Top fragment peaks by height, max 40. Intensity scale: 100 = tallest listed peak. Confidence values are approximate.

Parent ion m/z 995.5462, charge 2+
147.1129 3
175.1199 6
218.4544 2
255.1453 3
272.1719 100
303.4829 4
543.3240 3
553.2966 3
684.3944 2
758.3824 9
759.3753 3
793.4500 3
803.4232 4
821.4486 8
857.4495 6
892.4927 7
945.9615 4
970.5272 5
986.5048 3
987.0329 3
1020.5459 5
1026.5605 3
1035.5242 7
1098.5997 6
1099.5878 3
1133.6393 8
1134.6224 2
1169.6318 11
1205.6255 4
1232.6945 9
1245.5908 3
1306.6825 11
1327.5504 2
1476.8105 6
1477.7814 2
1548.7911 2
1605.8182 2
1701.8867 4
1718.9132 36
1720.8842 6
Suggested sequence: GITLEGLHAQLVGSNLDPR
Estimated probability: 0.90
Other possibilities: none
Modified residues: none | Formula: C86H144N26O28 | Share of listed intensity explained: 82% | Cleavages seen: 10 of 18 | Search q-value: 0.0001
Identified fragments: 175.1199 [y1] | 255.1453 [y2-NH3] | 272.1719 [y2] | 553.2966 [b6-H2O] | 684.3944 [b7] | 758.3824 [y7] | 793.4500 [b16-H2O++] | 803.4232 [y15++] | 821.4486 [b8] | 857.4495 [y8] | 892.4927 [b9] | 970.5272 [y9] | 987.0329 [p-NH3++] | 1020.5459 [b10] | 1098.5997 [y10] | 1133.6393 [b11] | 1169.6318 [y11] | 1232.6945 [b12] | 1306.6825 [y12] | 1476.8105 [y14] | 1605.8182 [y15] | 1701.8867 [b17-NH3] | 1718.9132 [b17]

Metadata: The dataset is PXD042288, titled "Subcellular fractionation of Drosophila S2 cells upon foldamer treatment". The sample analysed here came from Drosophila melanogaster. Sample conditions: material: cultured cells; medium: Schneider's Drosophila medium; time: 48 h. Proteins were digested with trypsin. MS instrument: Q Exactive HF | fragmentation: HCD.